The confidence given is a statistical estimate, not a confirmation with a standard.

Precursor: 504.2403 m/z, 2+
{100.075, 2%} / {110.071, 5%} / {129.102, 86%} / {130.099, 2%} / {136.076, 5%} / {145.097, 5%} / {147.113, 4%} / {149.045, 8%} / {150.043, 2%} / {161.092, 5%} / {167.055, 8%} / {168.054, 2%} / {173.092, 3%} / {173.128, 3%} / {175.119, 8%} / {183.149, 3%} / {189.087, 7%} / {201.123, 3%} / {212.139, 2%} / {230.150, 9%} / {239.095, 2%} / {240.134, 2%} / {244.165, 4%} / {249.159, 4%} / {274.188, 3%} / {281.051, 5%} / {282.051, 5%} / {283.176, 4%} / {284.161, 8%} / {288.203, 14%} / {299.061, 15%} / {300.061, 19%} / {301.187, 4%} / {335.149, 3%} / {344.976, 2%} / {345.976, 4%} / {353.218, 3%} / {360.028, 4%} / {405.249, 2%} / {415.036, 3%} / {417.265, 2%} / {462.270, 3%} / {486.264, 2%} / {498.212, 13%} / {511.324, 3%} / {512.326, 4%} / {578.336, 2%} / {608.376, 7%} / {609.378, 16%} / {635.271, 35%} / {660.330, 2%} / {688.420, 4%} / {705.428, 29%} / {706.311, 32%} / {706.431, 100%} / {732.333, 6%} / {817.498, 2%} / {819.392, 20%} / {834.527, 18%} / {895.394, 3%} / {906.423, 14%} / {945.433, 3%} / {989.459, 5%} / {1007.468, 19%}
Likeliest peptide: TSLAHYC[Carbamidomethyl]R [99%]
Elemental formula: C42H66N14O13S | Monoisotopic mass: 1006.4654 Da | Error: +0.6 ppm | Intensity explained: 28% | Backbone bonds with an ion: 7 of 7 | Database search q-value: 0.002 | Source protein: Ribulose bisphosphate carboxylase large chain (rbcL, Q3C1J4) | Protein positions: 278-285 | Neutral mass: 1006.466 Da | Specificity: one end was not made by the enzyme | Order not fixed by the main ion series: none
Fragment matches:
{100.075, 2%} "unassigned" / {110.071, 5%} "immonium H" / {129.102, 86%} "unassigned" / {130.099, 2%} "unassigned" / {136.076, 5%} "immonium Y" / {145.097, 5%} "unassigned" / {147.113, 4%} "unassigned" / {149.045, 8%} "unassigned" / {150.043, 2%} "unassigned" / {161.092, 5%} "a2+" / {167.055, 8%} "unassigned" / {168.054, 2%} "unassigned" / {173.092, 3%} "unassigned" / {173.128, 3%} "unassigned" / {175.119, 8%} "y1+" / {183.149, 3%} "unassigned" / {189.087, 7%} "b2+" / {201.123, 3%} "unassigned" / {212.139, 2%} "unassigned" / {230.150, 9%} "unassigned" / {239.095, 2%} "unassigned" / {240.134, 2%} "unassigned" / {244.165, 4%} "unassigned" / {249.159, 4%} "unassigned" / {274.188, 3%} "unassigned" / {281.051, 5%} "unassigned" / {282.051, 5%} "unassigned" / {283.176, 4%} "unassigned" / {284.161, 8%} "b3-H2O+" / {288.203, 14%} "unassigned" / {299.061, 15%} "unassigned" / {300.061, 19%} "unassigned" / {301.187, 4%} "unassigned" / {335.149, 3%} "y2+" / {344.976, 2%} "unassigned" / {345.976, 4%} "unassigned" / {353.218, 3%} "unassigned" / {360.028, 4%} "unassigned" / {405.249, 2%} "unassigned" / {415.036, 3%} "unassigned" / {417.265, 2%} "unassigned" / {462.270, 3%} "unassigned" / {486.264, 2%} "unassigned" / {498.212, 13%} "y3+" / {511.324, 3%} "unassigned" / {512.326, 4%} "unassigned" / {578.336, 2%} "unassigned" / {608.376, 7%} "unassigned" / {609.378, 16%} "unassigned" / {635.271, 35%} "y4+" / {660.330, 2%} "unassigned" / {688.420, 4%} "unassigned" / {705.428, 29%} "unassigned" / {706.311, 32%} "y5+" / {706.431, 100%} "unassigned" / {732.333, 6%} "unassigned" / {817.498, 2%} "unassigned" / {819.392, 20%} "y6+" / {834.527, 18%} "unassigned" / {895.394, 3%} "unassigned" / {906.423, 14%} "y7+" / {945.433, 3%} "unassigned" / {989.459, 5%} "unassigned" / {1007.468, 19%} "p+"

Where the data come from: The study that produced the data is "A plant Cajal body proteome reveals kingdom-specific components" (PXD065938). Material from Nicotiana benthamiana was analysed. Sample details: material: leaf nuclear fractions and isolated Cajal bodies; extract: fluorescence-activated sorted nuclei and particles, crosslink reversed; method: label-free, Orbitrap Exploris 480, top20 HCD; pooled peak list. For digestion, trypsin was used. The software merged each recognised isotope cluster into one peak at charge 1.